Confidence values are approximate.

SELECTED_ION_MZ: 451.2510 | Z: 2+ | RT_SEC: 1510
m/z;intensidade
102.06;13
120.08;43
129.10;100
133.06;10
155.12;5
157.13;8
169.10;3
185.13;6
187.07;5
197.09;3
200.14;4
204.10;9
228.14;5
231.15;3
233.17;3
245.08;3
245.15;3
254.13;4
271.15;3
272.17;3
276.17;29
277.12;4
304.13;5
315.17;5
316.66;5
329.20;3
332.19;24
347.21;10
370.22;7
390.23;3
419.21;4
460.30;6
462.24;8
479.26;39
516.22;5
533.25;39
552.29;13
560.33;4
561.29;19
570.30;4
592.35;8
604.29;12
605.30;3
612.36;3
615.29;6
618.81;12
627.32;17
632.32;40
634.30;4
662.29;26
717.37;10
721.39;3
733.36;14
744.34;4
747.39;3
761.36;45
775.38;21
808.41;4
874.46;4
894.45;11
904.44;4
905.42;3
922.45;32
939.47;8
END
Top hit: ALLAGWDR
Probability correct: 0.90
Theoretical neutral mass: 900.4818 Da
Explained intensity: 11%
Cleavages seen: 4 of 7
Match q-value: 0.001
From protein: Protein containing von Willebrand factor type A (VWA) domain (DEACI_2568, A0A8S0XXP9)
Position in protein: 114-121
Neutral mass: 900.487 Da
Fragment annotation: 533.25 y4+, 604.29 y5+, 717.37 y6+, 185.13 b2+, 612.36 b6+, 516.22 y4-NH3+, 157.13 a2+
Likely interfering peptide: VNRFDELFKAN (3+), giving 133.06 y1+, 204.10 y2+, 332.19 y3+, 370.22 b3+, 479.26 y4+, 592.35 y5+, 632.32 b5+, 721.39 y6+, 761.36 b6+

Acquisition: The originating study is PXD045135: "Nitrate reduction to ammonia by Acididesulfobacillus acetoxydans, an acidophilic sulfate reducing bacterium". Source organism: Acididesulfobacillus acetoxydans. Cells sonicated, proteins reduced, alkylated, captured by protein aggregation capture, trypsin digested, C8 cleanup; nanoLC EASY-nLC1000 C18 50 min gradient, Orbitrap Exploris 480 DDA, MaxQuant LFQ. Experimental condition: strain: DSM 29876; material: cells; medium: anoxic basal medium with glycerol and yeast extract; time: mid-exponential phase; treatment: nitrate as electron acceptor (20 mM nitrate). The digesting enzyme was trypsin. Instrument = Orbitrap Exploris 480; fragmentation = HCD.